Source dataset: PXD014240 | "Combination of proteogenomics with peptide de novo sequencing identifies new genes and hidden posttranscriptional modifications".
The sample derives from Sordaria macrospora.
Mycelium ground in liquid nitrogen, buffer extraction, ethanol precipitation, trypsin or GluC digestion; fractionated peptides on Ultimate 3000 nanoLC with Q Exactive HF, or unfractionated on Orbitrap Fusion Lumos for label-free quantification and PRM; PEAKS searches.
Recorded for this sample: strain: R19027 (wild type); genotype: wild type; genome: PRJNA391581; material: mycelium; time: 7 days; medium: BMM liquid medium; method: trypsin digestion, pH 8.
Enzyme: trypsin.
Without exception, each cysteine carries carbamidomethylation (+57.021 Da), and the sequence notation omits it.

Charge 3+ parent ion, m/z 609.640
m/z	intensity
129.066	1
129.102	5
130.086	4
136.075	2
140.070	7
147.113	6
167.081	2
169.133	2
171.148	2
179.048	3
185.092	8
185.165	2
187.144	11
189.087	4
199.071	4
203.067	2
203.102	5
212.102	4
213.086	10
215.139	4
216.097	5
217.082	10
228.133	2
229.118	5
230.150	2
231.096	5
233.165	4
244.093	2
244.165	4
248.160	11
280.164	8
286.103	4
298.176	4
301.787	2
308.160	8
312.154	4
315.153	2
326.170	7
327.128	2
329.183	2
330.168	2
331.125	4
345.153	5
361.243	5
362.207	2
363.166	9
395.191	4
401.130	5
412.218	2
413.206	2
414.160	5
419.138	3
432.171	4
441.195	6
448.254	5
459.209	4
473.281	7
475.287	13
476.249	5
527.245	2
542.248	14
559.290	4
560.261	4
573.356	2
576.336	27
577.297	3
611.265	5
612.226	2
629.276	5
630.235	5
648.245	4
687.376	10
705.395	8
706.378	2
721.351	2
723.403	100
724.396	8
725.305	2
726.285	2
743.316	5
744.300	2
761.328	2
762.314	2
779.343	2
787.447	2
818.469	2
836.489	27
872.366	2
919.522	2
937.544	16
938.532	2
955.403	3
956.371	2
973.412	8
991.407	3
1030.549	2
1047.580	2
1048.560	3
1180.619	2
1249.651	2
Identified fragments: 129.102 -> y1-H2O, 130.086 -> y1-NH3, 147.113 -> y1, 187.144 -> internal-TI-CO, 189.087 -> internal-TS, 199.071 -> internal-DT-H2O, 203.067 -> internal-SD, 203.102 -> a2, 213.086 -> b2-H2O, 215.139 -> internal-TI, 216.097 -> internal-TN, 217.082 -> internal-DT, 228.133 -> internal-NL, 229.118 -> internal-ID, 230.150 -> y2-H2O, 231.096 -> b2, 244.093 -> internal-DQ, 248.160 -> y2, 312.154 -> internal-TID-H2O, 326.170 -> b3-H2O, 329.183 -> internal-TNL, 330.168 -> internal-TID, 331.125 -> internal-SDQ, 345.153 -> internal-FTN-H2O, 361.243 -> y3, 362.207 -> y6++, 363.166 -> internal-FTN, 419.138 -> internal-DTSD, 432.171 -> internal-TSDQ, 441.195 -> b4-H2O, 459.209 -> b4, 475.287 -> y4, 476.249 -> internal-IFTN, 542.248 -> b5-H2O, 560.261 -> b5, 576.336 -> y5, 629.276 -> b6-H2O, 705.395 -> y6-H2O, 706.378 -> y6-NH3, 723.403 -> y6, 744.300 -> b7-H2O, 762.314 -> b7, 818.469 -> y7-H2O, 836.489 -> y7, 872.366 -> b8-H2O, 919.522 -> y8-H2O, 937.544 -> y8, 973.412 -> b9-H2O, 1047.580 -> y9-H2O, 1048.560 -> y9-NH3, 1180.619 -> y10, 1249.651 -> y11-H2O
Top hit: ETIDTSDQTIFTNLTK [99%]
Matched intensity: 70%; Bond coverage: 13 of 15; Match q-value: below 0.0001; Source protein: cysteine--tRNA ligase (SMACR_03362, A0A8S8ZV43)